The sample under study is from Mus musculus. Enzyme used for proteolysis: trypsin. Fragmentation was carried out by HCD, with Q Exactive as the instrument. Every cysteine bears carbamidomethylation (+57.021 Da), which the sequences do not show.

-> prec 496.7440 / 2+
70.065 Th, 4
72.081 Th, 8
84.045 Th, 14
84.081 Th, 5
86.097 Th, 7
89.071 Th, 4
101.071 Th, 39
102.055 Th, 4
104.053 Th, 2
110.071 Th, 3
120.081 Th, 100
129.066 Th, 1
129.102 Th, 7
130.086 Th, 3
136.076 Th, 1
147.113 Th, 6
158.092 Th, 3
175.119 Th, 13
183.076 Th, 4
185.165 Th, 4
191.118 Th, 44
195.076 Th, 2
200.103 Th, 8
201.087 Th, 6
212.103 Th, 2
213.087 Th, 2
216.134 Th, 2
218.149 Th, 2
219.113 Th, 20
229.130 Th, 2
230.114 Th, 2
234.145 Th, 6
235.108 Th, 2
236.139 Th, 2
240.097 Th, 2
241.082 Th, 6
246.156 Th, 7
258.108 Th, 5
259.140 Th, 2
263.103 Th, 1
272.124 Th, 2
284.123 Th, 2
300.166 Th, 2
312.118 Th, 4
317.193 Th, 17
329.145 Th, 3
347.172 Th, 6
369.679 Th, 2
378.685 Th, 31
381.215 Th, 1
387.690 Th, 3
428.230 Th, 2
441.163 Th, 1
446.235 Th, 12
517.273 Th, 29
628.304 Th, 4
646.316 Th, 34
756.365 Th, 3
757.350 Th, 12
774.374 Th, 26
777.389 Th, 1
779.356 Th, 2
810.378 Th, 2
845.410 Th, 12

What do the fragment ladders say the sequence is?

A precursor at m/z 496.7440 with charge 2+ means a neutral mass of 991.473 Da.

The y ions, taken from the C-terminus, build up from water plus a proton (19.018):
y1 175.119: +156.101 = R
y2 246.156: +71.037 = A
y3 317.193: +71.037 = A
y4 446.235: +129.042 = E
y5 517.273: +71.038 = A
y6 646.316: +129.043 = E
y7 774.374: +128.058 = Q
y8 845.410: +71.036 = A
What is left from the last y ion to MH+: 147.07 = F

b series, read from the N-terminus, beginning at a proton (1.007):
b2 219.113: +218.106 = a mass that would fit A + F
b3 347.172: +128.059 = Q

FAQEAEAAR is the matched peptide, and its calculated mass is 991.472 Da.

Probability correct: 0.99
Labelled peaks:
175.119 → y(1)
246.156 → y(2)
317.193 → y(3)
446.235 → y(4)
517.273 → y(5)
259.140 → y(5)++
646.316 → y(6)
774.374 → y(7)
387.690 → y(7)++
845.410 → y(8)
219.113 → b(2)
347.172 → b(3)
158.092 → y(1)-NH3
229.130 → y(2)-NH3
300.166 → y(3)-NH3
628.304 → y(6)-H2O
756.365 → y(7)-H2O
757.350 → y(7)-NH3
378.685 → y(7)-H2O++
191.118 → a(2)
183.076 → int EA-H2O
200.103 → int AQ
201.087 → int EA
230.114 → int QE-CO
240.097 → int QE-H2O
258.108 → int QE
272.124 → int AEA
329.145 → int AQE
84.045 → immonium E-H2O
101.071 → immonium Q
102.055 → immonium E
120.081 → immonium F